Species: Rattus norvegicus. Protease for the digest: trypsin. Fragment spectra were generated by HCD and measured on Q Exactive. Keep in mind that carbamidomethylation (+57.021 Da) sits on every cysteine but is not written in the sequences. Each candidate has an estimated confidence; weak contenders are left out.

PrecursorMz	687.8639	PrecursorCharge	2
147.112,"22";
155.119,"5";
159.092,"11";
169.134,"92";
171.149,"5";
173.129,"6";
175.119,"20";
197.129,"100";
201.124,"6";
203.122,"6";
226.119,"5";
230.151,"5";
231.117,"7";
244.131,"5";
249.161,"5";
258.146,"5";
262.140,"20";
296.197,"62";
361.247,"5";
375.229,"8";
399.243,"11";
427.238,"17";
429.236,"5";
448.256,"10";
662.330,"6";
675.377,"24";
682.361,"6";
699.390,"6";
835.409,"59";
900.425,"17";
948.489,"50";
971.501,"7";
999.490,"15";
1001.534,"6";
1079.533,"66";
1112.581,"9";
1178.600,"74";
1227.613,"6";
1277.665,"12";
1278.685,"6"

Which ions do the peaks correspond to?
[(169.134, "a2"), (175.119, "y1"), (197.129, "b2"), (203.122, "VM-CO internal"), (231.117, "VM internal"), (296.197, "b3"), (399.243, "a4"), (427.238, "b4"), (675.377, "y6"), (835.409, "y7"), (948.489, "y8"), (1079.533, "y9"), (1178.600, "y10"), (1277.665, "y11")]

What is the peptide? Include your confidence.
PVVMLCGTQTIR
Chance of being right: 0.99
Close rivals: none

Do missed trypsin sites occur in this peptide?
No site was missed.

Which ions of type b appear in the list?
b2, b3 and b4.

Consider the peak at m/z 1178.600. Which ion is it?
m/z 1178.600 is identified as y10, representing the last 10 residues (VMLCGTQTIR), charge 1+.